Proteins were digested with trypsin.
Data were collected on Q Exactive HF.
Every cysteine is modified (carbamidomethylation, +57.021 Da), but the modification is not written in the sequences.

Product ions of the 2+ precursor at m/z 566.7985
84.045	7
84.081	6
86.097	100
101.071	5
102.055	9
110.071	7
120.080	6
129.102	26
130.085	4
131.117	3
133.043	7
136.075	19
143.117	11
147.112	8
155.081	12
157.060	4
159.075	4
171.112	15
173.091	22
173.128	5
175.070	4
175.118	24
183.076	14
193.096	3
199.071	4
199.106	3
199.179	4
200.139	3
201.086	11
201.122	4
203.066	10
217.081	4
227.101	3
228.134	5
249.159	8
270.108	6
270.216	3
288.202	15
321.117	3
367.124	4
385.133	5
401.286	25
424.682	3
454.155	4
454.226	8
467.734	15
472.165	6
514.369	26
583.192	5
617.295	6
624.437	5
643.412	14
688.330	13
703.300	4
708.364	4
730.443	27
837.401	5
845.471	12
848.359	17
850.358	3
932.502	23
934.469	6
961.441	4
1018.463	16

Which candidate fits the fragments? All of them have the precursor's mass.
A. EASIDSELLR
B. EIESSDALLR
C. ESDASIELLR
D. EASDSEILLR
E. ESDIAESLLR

D, namely EASDSEILLR. Totals of matched b and y ions: 6 for A, 3 for B, 6 for C, 9 for D and 4 for E.

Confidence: confident
Marked peaks:
84.05: E-H2O immonium
86.10: L/I immonium
102.06: a1
159.08: internal-AS
173.09: a2
175.07: internal-SD-CO
175.12: y1
183.08: b2-H2O
199.07: internal-SE-H2O
201.09: b2
203.07: internal-SD
217.08: internal-SE
270.11: b3-H2O
288.20: y2
385.13: b4-H2O
401.29: y3
472.17: b5-H2O
514.37: y4
643.41: y5
730.44: y6
845.47: y7
932.50: y8
Likely also present: IGLCAYSGYK, 2+, precursor 566.28. Ions: y1 147.11, b2 171.11, y4 454.23, y5 617.30, y6 688.33, y7 848.36, y8 961.44, y9 1018.46